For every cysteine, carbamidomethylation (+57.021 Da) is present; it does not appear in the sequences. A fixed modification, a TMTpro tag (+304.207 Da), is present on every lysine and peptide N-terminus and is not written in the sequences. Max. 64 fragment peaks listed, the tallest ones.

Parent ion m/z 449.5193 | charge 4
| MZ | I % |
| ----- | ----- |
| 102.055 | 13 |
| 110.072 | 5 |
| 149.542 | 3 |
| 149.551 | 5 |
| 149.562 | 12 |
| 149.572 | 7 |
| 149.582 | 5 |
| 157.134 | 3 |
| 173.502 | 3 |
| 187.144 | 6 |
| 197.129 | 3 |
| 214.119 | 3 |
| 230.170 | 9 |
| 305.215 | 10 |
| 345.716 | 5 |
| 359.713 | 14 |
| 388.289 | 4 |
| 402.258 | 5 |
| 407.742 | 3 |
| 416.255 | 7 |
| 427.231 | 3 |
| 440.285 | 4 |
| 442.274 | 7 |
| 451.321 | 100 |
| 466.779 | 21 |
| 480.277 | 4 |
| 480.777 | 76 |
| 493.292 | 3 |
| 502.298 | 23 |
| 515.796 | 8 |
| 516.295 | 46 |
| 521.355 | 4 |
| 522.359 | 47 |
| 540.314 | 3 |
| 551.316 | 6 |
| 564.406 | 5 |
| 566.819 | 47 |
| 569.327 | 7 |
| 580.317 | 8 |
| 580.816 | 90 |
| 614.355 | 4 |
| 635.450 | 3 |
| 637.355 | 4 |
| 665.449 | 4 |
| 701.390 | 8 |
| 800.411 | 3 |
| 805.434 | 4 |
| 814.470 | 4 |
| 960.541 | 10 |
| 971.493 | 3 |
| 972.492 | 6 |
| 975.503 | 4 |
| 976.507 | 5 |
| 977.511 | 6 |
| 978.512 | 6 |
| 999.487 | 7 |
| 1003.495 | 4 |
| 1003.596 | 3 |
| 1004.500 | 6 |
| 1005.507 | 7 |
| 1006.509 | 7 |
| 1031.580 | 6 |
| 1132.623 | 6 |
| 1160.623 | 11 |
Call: RQELEAELAK [0.99]
Mods: only the fixed ones
Error: -0.9 ppm
Share of listed intensity explained: 59%
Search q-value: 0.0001
Order not fixed by the main ion series: R1-E3
Annotation: 102.055 is imm(E); 305.215 is whole tag; 359.713 is b3 2+; 407.742 is b4-NH3 2+; 416.255 is b4 2+; 451.321 is y1; 480.777 is b5 2+; 516.295 is b6 2+; 522.359 is y2; 580.816 is b7 2+; 637.355 is b8 2+; 701.390 is b3-NH3; 814.470 is b4-NH3; 960.541 is b5; 1031.580 is b6; 1160.623 is b7

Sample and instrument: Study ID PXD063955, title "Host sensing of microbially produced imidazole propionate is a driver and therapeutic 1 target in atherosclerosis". Sample organism: Mus musculus. Digestion enzyme: trypsin. The mass spectrometer used was Orbitrap Fusion, with HCD as the fragmentation method.